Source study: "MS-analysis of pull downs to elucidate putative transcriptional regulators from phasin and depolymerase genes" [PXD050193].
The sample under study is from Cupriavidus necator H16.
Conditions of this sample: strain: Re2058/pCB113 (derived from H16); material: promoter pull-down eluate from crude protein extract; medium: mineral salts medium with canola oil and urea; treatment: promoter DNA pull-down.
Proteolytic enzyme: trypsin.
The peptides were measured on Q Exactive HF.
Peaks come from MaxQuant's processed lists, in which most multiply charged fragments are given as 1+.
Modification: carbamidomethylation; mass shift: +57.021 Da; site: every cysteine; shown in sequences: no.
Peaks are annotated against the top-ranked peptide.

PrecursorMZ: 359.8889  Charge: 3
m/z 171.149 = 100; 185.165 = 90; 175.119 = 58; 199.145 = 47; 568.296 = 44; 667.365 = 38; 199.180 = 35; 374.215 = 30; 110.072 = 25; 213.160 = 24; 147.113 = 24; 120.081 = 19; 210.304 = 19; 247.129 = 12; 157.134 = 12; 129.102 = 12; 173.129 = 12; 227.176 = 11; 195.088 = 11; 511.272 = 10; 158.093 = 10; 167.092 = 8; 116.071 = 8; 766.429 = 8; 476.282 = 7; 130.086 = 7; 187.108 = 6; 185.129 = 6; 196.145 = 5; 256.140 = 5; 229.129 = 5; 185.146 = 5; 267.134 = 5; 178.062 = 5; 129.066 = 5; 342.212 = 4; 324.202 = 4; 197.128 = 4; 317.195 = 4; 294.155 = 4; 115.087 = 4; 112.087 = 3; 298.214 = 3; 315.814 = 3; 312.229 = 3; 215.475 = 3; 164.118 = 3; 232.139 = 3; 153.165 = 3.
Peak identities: int. VV-CO (171.15), a2 (185.17), y1 (175.12), int. VV (199.15), y6 (568.30), y7 (667.37), y4 (374.22), H immonium (110.07), b2 (213.16), int. GH (195.09), y5 (511.27), y1-NH3 (158.09), int. GH-CO (167.09), y8 (766.43), y5²⁺ (256.14), y2-NH3 (229.13), int. GA (129.07), y3 (317.20), int. VGH (294.16), R-NH3 immonium (112.09), int. VVV (298.21), b3 (312.23)
Suggested sequence: LVVVVGHGAAR (confidence 0.99)
Modifications: none | Chemical formula: C48H84N16O12 | Calculated mass: 1076.6455 Da | Intensity explained: 69% | Cleavages seen: 8 of 10 | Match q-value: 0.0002 | From protein: Bifunctional protein GlmU (glmU, Q0KF07) | Taxon: Cupriavidus necator | Residues whose order the peaks leave open: L1-V2